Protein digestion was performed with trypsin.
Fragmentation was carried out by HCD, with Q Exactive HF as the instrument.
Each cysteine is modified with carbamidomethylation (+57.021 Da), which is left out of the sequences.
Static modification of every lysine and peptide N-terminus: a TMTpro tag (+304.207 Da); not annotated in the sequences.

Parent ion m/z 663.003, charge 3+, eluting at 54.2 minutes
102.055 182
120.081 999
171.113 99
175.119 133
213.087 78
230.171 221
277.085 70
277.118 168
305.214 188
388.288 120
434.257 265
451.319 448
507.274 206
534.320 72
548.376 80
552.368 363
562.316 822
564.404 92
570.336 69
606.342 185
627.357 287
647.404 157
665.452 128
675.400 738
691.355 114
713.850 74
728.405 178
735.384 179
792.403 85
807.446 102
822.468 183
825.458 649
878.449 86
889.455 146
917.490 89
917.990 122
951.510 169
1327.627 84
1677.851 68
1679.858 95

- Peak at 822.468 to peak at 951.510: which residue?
  The distance between the peaks is 129.042, which fits the residue mass of glutamate (E), 129.043.

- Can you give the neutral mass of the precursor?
  Neutral mass: 1985.987 Da; formula: (m/z − 1.00728) × 3.

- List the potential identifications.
  - EQIFEM(ox)PTGGAAIM(ox)R: 0.99

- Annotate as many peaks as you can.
  * 120.081 = imm. F
* 562.316 = b2
* 675.400 = b3
* 825.458 = y9-64
* 627.357 = y7-64
* 434.257 = b1
* 305.214 = whole tag
* 822.468 = b4
* 102.055 = imm. E
* 728.405 = y8-64
* 951.510 = b5
* 277.118 = internal-FE
* 647.404 = a3
* 889.455 = y9
* 175.119 = y1
* 691.355 = y7
* 792.403 = y8
* 534.320 = a2
* 277.085 = internal-EM(ox)
* 570.336 = y6-64

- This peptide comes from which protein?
  Photosystem I reaction center subunit II-1, chloroplastic (psaD1, Q9S7H1), residues 107 to 121 (shared; other genes: 2).

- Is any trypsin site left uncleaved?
  There are none.